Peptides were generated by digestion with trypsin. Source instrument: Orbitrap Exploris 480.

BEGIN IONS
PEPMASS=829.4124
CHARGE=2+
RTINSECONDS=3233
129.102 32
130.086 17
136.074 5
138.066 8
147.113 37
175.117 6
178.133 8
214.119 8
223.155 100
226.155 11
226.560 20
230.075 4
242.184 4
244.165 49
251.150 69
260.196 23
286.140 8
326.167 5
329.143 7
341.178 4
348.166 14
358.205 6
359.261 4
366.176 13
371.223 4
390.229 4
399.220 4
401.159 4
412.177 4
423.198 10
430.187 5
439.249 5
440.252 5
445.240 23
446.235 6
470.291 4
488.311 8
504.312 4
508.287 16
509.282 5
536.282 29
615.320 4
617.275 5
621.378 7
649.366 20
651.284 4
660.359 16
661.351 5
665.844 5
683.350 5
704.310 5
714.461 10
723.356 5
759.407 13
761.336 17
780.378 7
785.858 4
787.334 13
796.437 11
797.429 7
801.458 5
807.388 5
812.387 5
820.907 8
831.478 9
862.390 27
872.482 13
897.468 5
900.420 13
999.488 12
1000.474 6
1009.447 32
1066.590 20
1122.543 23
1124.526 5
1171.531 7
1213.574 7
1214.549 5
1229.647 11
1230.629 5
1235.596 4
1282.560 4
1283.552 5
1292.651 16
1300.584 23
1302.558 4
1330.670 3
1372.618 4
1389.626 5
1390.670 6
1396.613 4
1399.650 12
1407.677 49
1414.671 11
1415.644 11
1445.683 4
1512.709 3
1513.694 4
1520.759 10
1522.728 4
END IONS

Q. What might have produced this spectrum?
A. HIDGLLFTGSGDSNPK (confidence 99%)

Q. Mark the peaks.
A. 129.102 y1-H2O, 130.086 y1-NH3, 147.113 y1, 223.155 a2, 226.155 y2-H2O, 244.165 y2, 251.150 b2, 286.140 internal IDG, 341.178 y3-NH3, 348.166 b3-H2O, 358.205 y3, 366.176 b3, 423.198 b4, 445.240 y4, 508.287 a5, 536.282 b5, 649.366 b6, 761.336 y8, 796.437 b7, 820.907 parent-NH3++, 862.390 y9, 1009.447 y10, 1122.543 y11, 1213.574 b12, 1292.651 y13, 1407.677 y14, 1414.671 b14, 1520.759 y15

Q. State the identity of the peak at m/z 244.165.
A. The ion observed at m/z 244.165 is y2. It represents the last 2 residues (PK), charge 1+.

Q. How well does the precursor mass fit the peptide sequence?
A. Error -0.3 ppm vs. calculated m/z 829.4127.

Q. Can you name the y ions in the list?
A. y1, y2, y3, y4, y8, y9, y10, y11, y13, y14 and y15.

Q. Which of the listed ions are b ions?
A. b2, b3, b4, b5, b6, b7, b12 and b14.